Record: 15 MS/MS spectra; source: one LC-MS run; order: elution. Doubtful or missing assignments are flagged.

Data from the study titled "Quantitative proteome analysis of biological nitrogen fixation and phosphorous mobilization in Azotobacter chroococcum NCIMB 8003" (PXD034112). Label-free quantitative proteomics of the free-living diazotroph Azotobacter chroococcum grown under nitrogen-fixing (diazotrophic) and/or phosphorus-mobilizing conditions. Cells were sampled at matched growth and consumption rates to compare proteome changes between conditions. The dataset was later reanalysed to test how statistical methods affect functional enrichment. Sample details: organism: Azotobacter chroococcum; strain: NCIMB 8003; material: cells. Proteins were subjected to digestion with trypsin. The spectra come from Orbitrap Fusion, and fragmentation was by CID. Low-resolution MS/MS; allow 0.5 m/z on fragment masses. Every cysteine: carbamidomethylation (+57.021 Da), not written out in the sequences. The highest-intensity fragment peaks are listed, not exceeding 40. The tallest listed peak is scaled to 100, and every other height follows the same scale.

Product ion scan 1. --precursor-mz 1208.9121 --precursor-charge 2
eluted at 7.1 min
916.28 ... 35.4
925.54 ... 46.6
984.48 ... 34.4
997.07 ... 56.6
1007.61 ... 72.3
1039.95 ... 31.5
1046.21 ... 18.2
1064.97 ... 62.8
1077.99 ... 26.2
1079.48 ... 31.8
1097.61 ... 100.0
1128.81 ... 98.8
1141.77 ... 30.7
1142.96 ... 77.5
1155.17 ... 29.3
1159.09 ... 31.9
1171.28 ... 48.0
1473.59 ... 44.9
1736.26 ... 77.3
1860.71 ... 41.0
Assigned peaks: -
ID: unknown

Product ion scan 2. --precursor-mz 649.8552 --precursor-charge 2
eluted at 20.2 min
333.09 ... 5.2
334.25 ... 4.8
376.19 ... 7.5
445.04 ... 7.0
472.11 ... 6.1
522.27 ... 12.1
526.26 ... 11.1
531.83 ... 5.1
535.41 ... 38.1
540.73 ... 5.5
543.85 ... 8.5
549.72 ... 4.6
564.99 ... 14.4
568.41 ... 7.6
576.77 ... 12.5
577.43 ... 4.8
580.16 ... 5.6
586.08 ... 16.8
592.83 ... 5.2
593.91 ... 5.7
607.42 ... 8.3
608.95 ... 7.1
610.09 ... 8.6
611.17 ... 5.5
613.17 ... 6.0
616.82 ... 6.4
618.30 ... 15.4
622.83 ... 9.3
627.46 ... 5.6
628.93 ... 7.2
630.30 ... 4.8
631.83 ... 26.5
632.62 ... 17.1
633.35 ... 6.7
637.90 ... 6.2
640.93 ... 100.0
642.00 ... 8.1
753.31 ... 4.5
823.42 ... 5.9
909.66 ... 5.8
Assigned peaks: -
ID: unidentified

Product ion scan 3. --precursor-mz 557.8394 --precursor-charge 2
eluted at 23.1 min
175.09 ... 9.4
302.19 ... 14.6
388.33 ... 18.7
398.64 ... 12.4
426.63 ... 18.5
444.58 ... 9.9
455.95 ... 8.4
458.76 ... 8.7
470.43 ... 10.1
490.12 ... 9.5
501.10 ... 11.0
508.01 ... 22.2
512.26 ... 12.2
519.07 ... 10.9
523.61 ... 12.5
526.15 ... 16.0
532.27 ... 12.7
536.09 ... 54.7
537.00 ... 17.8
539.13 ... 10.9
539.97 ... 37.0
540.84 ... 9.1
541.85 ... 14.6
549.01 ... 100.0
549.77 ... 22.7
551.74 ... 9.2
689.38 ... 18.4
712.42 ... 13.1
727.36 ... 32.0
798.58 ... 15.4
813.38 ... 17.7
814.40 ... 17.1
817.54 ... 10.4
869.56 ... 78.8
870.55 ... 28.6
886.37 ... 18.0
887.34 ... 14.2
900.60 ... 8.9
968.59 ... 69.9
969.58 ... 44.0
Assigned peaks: 388.33 [y4]; 470.43 [b4]; 549.01 [precursor-H2O^2]; 727.36 [b6]; 798.58 [b7]; 869.56 [b8]; 870.55 [b8 13C]; 900.60 [y8]; 968.59 [b9]; 969.58 [b9 13C]
ID: TLVRQEAAVK
P(correct): 85%

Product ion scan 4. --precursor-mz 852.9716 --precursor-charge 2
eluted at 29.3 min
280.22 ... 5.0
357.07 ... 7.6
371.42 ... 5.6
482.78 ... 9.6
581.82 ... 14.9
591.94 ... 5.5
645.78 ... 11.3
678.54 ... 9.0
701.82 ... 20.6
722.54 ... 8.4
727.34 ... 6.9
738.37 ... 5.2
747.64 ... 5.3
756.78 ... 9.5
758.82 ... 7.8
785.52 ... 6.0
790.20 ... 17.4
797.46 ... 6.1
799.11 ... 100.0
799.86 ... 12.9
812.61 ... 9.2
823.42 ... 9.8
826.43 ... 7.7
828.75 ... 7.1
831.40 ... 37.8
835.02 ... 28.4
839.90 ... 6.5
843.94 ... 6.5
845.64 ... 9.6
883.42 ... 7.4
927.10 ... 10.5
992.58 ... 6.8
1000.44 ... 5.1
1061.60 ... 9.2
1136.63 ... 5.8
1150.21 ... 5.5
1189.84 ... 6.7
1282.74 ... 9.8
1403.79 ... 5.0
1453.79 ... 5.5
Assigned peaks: -
ID: unidentified

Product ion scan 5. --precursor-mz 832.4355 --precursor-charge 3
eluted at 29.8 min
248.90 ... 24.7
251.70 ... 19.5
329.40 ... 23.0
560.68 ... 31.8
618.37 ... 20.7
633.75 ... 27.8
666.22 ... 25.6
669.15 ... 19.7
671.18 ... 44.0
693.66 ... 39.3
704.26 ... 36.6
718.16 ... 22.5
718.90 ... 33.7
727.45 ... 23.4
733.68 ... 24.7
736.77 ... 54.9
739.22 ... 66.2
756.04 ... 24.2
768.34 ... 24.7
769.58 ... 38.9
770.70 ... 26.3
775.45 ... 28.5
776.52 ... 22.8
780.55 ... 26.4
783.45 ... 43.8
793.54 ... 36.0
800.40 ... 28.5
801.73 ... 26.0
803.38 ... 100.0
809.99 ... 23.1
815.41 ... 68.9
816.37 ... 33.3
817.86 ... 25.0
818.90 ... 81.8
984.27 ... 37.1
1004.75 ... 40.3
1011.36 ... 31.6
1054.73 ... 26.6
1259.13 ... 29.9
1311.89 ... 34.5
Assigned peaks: -
ID: no reliable match

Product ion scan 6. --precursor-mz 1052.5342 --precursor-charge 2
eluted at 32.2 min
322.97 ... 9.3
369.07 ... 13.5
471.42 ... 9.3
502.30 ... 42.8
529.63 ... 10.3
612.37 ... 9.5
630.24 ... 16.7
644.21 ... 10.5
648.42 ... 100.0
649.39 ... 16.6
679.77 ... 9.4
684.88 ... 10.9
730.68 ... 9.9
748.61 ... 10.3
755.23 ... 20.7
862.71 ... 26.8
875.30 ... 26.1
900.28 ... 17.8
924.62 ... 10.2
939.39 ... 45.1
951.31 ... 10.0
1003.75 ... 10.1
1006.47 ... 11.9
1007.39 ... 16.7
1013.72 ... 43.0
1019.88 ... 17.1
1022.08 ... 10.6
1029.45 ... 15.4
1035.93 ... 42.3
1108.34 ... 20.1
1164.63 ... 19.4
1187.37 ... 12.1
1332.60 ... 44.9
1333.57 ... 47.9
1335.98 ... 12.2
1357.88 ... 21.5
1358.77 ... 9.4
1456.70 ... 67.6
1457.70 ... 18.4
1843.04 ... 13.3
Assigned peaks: 502.30 [a5]; 630.24 [y6-H2O]; 644.21 [b6]; 648.42 [y6]; 649.39 [y6 13C]; 900.28 [y17-H2O^2]; 1164.63 [y11]; 1332.60 [y13]; 1357.88 [b13]; 1358.77 [b13 13C]; 1456.70 [b14]; 1457.70 [b14 13C]; 1843.04 [b18]
ID: SSIQNNKPATSQTVPSMADK
P(correct): 90%

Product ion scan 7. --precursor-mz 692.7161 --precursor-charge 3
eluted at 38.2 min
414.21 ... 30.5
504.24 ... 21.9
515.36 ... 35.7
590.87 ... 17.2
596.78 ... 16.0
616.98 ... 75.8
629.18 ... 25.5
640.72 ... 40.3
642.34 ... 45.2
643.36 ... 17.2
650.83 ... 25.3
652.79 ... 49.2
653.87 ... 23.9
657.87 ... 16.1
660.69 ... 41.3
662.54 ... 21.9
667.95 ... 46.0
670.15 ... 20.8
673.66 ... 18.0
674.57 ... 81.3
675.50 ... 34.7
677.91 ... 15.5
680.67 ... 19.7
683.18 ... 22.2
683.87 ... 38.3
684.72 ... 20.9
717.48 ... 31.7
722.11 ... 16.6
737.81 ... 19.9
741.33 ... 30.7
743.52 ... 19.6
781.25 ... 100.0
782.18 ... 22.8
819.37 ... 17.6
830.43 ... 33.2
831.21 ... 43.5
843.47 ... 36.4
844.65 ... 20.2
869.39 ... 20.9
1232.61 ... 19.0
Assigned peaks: 414.21 [y4]; 504.24 [y9^2]; 515.36 [b5]; 596.78 [y17^3]; 616.98 [y11^2]; 640.72 [y18^3]; 642.34 [y6]; 643.36 [y6 13C]; 652.79 [y12^2]; 667.95 [b13^2]; 673.66 [y19^3]; 717.48 [b14^2]; 737.81 [y14^2]; 741.33 [y7]; 781.25 [y15^2]; 830.43 [y16^2]; 843.47 [b9]; 844.65 [b9 13C]; 869.39 [y8]; 1232.61 [y11]
ID: GVMKVSAVAPEHQVVEAPAR at M+1
P(correct): 90%

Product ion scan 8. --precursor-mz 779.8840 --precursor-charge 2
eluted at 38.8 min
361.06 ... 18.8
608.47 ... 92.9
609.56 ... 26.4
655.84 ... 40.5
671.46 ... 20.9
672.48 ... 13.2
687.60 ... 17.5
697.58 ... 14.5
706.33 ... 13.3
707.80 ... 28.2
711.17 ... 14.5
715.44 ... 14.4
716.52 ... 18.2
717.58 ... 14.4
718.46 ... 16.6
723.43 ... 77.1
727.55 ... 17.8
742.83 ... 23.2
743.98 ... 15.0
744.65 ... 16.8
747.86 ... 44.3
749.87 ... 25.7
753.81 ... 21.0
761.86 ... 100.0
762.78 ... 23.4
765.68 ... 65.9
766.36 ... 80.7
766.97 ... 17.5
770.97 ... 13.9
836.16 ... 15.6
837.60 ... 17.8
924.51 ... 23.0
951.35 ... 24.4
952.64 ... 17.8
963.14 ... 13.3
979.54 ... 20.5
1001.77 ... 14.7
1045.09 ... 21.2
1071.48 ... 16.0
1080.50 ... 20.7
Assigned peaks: 608.47 [y5]; 609.56 [y5 13C]; 655.84 [y11^2]; 723.43 [y6]; 770.97 [precursor-H2O^2]; 951.35 [b8 or y8]; 1080.50 [y9]
ID: FTTEEDIDYAARK
P(correct): 60%
Could also be: FTTEEEVDYAARK (35%)

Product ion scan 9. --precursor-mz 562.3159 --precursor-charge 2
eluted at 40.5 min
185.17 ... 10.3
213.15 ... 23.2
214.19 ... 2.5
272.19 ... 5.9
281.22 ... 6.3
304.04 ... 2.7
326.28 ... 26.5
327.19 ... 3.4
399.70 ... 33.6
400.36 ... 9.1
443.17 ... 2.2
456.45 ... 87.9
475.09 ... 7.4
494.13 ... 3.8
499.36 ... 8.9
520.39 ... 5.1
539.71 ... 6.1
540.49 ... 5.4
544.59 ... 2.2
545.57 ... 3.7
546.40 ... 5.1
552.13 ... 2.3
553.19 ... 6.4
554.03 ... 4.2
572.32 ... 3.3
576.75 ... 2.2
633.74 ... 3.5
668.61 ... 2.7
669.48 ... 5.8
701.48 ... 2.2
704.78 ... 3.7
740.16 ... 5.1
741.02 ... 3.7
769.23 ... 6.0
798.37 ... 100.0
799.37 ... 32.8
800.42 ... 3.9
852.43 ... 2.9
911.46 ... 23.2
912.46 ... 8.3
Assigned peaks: 185.17 [a2]; 213.15 [b2]; 272.19 [y2]; 326.28 [b3]; 399.70 [y7^2]; 456.45 [y8^2]; 572.32 [y5]; 798.37 [y7]; 799.37 [y7 13C]; 852.43 [b8]; 911.46 [y8]; 912.46 [y8 13C]
ID: IVLPEGNEPR
P(correct): 90%

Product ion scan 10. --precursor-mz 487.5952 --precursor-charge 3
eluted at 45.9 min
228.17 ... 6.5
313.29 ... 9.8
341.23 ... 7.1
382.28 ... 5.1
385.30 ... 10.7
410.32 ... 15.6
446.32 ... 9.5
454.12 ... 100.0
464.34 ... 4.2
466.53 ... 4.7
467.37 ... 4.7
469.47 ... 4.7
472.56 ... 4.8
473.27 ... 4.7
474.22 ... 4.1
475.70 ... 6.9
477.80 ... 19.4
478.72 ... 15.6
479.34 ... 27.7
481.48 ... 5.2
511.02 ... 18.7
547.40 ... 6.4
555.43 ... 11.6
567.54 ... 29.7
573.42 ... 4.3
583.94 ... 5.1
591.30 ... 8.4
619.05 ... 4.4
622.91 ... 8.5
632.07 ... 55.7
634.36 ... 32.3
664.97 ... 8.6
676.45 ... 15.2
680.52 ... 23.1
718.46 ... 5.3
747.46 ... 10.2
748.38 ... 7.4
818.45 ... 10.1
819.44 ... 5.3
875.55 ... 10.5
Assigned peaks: 313.29 [y2-H2O]; 382.28 [y6^2]; 446.32 [y7^2]; 454.12 [y11^3]; 511.02 [y8^2]; 567.54 [y9^2]; 622.91 [y10-H2O^2]; 632.07 [y10^2]; 680.52 [y11^2]
ID: TPELEQFVGERR
P(correct): 95%

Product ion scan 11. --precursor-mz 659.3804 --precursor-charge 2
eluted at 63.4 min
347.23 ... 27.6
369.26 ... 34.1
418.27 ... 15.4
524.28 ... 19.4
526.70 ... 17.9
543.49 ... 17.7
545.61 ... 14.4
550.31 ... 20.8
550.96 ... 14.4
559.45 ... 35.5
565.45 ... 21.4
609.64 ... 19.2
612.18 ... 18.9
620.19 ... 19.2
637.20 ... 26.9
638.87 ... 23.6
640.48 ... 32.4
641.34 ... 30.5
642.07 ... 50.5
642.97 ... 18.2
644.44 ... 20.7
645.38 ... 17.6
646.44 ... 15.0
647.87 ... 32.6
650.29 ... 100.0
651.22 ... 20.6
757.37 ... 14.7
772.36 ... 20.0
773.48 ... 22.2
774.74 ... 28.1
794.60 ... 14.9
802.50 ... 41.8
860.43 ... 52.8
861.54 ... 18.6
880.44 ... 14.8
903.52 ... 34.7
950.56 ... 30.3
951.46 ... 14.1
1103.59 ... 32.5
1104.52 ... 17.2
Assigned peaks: 347.23 [y3]; 559.45 [y10^2]; 650.29 [precursor-H2O^2]; 802.50 [y7]; 903.52 [y8]
ID: SLTLTDNLLTAR
P(correct): 35%

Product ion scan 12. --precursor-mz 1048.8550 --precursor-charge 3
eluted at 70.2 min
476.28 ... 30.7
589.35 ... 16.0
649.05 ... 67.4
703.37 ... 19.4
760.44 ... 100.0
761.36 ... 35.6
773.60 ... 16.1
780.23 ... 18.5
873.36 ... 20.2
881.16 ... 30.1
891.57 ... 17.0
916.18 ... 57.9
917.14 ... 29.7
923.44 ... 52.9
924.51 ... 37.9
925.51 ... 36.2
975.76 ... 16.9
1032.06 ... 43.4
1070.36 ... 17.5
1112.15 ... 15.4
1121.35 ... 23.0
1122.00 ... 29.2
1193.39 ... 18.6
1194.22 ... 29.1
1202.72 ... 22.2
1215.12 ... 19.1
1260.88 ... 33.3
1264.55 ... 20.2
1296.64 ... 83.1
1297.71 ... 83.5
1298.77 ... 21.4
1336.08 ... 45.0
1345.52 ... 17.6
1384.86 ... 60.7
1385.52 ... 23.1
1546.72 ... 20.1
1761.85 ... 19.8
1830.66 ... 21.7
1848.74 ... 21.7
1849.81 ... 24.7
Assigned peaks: 476.28 [y4]; 589.35 [y5]; 649.05 [y11^2]; 703.37 [y6]; 760.44 [y7]; 761.36 [y7 13C]; 773.60 [b14^2]; 881.16 [b16^2]; 916.18 [b17-H2O^2]; 923.44 [y8]; 924.51 [y8 13C]; 1070.36 [y9]; 1121.35 [y19^2]; 1193.39 [b21^2 or y20-H2O^2]; 1202.72 [y20^2]; 1296.64 [y11]; 1297.71 [y11 13C]; 1336.08 [y23-H2O^2]; 1345.52 [y23^2]; 1384.86 [b25^2]; 1761.85 [b16]; 1848.74 [b17]; 1849.81 [b17 13C]
ID: ALAEAGLDYYNHNLDTSPEFYGNIVTTR
P(correct): 90%

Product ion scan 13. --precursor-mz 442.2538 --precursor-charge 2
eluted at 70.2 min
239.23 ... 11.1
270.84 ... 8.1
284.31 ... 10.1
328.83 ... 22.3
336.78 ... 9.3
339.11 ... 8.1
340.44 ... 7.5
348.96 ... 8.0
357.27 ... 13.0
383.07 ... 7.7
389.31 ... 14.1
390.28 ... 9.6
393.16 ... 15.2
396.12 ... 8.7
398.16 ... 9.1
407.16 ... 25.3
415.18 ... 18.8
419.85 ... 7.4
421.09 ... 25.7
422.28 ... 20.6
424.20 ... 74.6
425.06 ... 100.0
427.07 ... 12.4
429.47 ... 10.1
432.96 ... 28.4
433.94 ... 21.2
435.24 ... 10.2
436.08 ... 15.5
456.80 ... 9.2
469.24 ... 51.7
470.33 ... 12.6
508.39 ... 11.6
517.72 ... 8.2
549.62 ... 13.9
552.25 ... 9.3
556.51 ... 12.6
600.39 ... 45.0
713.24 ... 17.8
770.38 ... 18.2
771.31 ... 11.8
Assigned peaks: 284.31 [b3]; 357.27 [y5^2]; 415.18 [b4]; 469.24 [y3]; 470.33 [y3 13C]; 600.39 [y4]; 713.24 [y5]; 770.38 [y6]; 771.31 [y6 13C]
ID: LGLMFFR
P(correct): 70%

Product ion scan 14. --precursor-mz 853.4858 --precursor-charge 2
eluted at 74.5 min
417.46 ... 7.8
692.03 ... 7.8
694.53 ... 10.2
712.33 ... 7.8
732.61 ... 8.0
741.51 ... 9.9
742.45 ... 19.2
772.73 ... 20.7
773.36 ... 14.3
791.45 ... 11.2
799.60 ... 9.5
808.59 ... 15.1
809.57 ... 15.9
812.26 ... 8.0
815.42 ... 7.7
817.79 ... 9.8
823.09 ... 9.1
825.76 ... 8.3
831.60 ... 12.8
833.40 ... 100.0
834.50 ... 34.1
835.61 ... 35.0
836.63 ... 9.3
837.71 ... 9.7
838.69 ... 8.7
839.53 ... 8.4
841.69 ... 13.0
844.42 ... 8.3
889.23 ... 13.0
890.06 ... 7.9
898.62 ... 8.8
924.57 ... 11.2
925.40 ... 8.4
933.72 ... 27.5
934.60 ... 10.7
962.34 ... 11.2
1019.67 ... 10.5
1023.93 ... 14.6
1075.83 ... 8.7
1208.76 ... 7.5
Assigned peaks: 732.61 [y15^2]; 844.42 [precursor-H2O^2]; 1208.76 [y12]
ID: ELAALGVEILSTGGTFK
P(correct): 40%

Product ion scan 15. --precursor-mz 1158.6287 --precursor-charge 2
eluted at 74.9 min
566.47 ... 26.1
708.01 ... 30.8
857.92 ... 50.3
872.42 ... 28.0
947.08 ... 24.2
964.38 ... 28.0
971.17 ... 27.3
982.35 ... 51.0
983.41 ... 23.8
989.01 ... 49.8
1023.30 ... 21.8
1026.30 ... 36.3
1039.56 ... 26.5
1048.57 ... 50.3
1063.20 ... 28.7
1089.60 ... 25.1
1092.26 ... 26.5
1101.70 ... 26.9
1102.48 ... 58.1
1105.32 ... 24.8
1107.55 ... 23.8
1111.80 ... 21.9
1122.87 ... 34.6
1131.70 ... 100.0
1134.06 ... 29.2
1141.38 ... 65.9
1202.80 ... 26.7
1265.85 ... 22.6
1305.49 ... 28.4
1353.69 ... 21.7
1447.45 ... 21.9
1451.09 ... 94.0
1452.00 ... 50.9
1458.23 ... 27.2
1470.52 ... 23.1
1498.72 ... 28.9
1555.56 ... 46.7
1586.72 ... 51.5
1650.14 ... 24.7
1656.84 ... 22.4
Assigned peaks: -
ID: no peptide assigned